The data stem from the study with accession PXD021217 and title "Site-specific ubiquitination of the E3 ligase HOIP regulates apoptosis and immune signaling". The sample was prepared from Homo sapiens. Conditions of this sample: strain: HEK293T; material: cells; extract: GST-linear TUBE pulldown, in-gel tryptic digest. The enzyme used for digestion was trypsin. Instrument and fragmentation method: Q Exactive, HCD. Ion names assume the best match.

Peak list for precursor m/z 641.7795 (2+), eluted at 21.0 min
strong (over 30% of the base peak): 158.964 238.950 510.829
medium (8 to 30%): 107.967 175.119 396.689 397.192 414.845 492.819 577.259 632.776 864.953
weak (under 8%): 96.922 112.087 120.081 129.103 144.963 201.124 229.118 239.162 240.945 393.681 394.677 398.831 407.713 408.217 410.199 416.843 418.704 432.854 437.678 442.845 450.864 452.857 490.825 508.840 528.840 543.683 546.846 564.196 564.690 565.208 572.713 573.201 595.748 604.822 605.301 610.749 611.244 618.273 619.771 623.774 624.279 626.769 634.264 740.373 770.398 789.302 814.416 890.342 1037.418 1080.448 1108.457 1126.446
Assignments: nothing assigned
Best match: not identified
Neutral mass: 1281.544 Da